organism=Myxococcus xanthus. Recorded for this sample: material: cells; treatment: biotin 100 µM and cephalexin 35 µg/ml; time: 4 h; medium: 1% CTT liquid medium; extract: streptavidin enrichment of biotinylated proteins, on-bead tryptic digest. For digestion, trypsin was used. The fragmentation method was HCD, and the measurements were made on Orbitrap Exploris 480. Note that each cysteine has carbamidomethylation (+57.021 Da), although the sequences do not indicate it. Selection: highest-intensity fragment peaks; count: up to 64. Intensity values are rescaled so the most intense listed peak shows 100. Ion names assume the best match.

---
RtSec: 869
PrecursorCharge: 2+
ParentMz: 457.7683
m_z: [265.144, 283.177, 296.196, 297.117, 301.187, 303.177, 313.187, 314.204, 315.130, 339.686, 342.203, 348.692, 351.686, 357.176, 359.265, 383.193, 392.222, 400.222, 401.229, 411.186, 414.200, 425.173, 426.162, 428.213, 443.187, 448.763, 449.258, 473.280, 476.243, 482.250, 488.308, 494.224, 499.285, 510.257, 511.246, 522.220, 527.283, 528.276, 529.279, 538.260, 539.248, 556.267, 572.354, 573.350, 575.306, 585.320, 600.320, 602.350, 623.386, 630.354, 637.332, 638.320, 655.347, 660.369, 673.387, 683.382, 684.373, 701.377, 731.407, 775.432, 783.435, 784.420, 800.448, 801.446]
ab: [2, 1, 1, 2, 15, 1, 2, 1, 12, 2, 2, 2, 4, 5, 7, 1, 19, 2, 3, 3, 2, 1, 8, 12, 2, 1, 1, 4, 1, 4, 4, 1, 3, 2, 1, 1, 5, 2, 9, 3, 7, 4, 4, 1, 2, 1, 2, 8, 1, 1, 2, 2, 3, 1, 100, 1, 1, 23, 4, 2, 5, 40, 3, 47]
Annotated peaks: y3 359.265 | y4 488.308 | y5 602.350 | y6 673.387 | y7 801.446 | y7++ 401.229 | b3 313.187 | b5 556.267 | y5-NH3 585.320 | y7-H2O 783.435 | y7-NH3 784.420 | y7-H2O++ 392.222 | b5-H2O 538.260 | b5-NH3 539.248 | a5 528.276 | parent-H2O++ 448.763 | parent-NH3++ 449.258 | internal-ANE-H2O 297.117 | internal-ANE 315.130 | internal-ELV 342.203 | internal-NEL 357.176 | internal-ANEL 428.213 | internal-QANE 443.187
Putative peptide: IQANELVK
Confidence: high, 99%
Other candidates: none
PTMs: none
Elemental formula: C40H71N11O13
Theoretical neutral mass: 913.5233 Da
Matched intensity: 69%
Bonds covered: 5 of 7
Order taken from the database: L6-K8